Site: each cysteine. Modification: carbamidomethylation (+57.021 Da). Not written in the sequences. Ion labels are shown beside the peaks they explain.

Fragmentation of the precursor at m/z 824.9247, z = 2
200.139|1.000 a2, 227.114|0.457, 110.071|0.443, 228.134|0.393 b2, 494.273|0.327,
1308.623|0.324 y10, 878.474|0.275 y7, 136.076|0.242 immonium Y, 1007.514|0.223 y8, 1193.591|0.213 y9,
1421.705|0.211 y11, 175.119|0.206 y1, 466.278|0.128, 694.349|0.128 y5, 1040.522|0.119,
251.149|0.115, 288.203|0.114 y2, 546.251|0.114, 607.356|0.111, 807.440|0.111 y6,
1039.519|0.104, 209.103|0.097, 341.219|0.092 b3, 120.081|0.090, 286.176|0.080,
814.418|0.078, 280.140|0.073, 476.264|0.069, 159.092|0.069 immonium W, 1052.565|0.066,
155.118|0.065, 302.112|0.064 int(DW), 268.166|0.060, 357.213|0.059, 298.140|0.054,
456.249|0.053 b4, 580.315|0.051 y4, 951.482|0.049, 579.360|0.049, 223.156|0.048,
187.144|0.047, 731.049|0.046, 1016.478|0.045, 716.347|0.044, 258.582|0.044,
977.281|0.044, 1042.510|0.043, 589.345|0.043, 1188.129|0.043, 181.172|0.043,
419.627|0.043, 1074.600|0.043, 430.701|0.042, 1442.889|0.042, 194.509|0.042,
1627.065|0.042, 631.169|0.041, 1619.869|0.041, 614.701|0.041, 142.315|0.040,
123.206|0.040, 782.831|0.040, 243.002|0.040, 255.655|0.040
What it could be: {"NILDWQ[Deamidated]ALNYEIR": "almost certain"}
Elemental formula: C75H113N19O23; Calculated mass: 1647.8257 Da; Intensity explained: 49%; Cleavages seen: 10 of 12; From protein: Serum amyloid P-component (APCS, P02743); Protein positions: 200-212

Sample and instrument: The sample derives from Homo sapiens. Recorded for this sample: clinical group: histologically normal; time: adult; material: lung; extract: basic reversed-phase peptide fractionation; method: basic reversed-phase fractionation, LTQ Orbitrap Velos; fraction: 14. Acquired with HCD fragmentation.